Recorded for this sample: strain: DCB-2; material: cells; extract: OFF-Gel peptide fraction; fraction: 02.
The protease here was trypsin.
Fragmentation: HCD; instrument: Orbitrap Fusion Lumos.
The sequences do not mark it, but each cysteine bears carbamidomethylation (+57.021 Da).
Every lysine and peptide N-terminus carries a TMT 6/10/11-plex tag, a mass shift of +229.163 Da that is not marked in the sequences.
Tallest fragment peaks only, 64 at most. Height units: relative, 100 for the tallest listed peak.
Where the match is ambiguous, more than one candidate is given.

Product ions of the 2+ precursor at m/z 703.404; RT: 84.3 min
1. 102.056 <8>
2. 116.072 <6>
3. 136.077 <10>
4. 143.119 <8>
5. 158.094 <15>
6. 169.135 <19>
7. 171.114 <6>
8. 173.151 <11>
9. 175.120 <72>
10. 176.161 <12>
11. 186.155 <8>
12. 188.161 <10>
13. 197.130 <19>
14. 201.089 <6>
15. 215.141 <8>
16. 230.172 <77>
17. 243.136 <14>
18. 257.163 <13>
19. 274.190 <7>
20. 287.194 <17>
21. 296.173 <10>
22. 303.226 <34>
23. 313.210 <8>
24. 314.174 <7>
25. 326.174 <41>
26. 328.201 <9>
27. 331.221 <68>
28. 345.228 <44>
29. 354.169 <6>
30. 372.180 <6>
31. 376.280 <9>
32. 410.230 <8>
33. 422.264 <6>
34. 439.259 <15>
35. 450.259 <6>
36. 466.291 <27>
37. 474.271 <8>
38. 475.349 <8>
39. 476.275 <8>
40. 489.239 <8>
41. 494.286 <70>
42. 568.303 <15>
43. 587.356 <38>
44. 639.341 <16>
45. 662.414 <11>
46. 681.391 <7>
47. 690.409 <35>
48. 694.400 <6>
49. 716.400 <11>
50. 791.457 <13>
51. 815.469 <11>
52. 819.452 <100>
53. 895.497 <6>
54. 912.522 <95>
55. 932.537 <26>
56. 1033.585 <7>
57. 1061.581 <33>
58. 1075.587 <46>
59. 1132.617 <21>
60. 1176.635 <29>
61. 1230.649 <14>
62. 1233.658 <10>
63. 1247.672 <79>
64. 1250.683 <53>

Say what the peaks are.
102.056: imm(E), 136.077: imm(Y), 143.119: int. AV-28, 158.094: y1-17, 169.135: int. PV-28, 171.114: int. AV, 175.120: y1, 197.130: int. PV, 201.089: int. EA, 215.141: int. EL-28, 230.172: tag ion, 243.136: int. EL, 257.163: y2-17, 274.190: y2, 303.226: a1, 314.174: int. LEA, 326.174: int. PVE, 328.201: y3-17, 331.221: b1, 345.228: y3, 354.169: int. ELE-18, 372.180: int. ELE, 439.259: int. PVEL, 466.291: a2, 474.271: y4, 476.275: b2-18, 489.239: int. YPVE, 494.286: b2, 568.303: int. PVELE, 587.356: y5, 639.341: int. PVELEA, 662.414: a4, 690.409: b4, 694.400: prec-18(2+), 716.400: y6, 791.457: a5, 815.469: y7, 819.452: b5, 895.497: y8-17, 912.522: y8, 932.537: b6, 1033.585: a7, 1061.581: b7, 1075.587: y9, 1132.617: b8

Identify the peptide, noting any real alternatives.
{"TYPVELEAVR": "99%"}

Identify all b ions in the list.
b1, b2, b4, b5, b6, b7 and b8.